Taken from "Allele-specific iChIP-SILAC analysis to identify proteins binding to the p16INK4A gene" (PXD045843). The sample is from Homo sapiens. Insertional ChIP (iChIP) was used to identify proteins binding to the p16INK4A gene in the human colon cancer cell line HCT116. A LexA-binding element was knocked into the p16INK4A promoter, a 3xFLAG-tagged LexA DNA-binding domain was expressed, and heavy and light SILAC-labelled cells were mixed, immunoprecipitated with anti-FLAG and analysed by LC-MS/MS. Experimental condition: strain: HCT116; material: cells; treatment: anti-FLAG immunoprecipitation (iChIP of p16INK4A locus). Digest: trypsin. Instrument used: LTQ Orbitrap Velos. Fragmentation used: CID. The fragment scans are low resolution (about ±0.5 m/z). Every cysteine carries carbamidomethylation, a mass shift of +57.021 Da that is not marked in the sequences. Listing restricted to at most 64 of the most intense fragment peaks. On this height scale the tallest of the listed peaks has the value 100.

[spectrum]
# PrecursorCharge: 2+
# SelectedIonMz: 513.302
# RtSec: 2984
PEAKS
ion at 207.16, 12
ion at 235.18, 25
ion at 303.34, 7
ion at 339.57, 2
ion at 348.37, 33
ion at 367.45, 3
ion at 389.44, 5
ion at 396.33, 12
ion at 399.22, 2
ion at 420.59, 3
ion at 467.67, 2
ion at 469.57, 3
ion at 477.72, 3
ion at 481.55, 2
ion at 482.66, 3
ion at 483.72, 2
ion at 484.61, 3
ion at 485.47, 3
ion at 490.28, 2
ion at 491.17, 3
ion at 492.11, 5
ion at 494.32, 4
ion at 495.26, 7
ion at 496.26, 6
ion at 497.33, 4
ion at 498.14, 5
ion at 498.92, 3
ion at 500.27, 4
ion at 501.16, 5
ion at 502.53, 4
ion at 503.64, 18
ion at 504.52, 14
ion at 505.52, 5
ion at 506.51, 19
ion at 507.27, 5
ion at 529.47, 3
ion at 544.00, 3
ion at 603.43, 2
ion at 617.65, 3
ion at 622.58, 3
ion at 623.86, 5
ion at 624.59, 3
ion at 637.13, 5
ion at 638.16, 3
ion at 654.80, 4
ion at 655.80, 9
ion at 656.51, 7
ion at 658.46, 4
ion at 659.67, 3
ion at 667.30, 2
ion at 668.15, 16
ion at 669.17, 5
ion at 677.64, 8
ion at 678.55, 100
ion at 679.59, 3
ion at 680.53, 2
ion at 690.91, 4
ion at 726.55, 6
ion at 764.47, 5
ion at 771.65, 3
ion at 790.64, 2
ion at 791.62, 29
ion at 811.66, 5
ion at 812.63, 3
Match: SFIPSLVEK(+6) - 90%
Explained intensity: 45%
Bonds covered: 2 of 8
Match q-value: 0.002
Protein match: Ribosome biogenesis protein BOP1 (BOP1, Q14137)
Protein's organism: Homo sapiens
Neutral mass: 1024.589 Da
Stretches of unproven order: S1-F2, P4-K9
Interpreted peaks:
ion	m/z
y6	678.55
b3	348.37
y7	791.62
b2	235.18
a2	207.16
y7++	396.33
b7-H2O	726.55
y6 iso1	679.59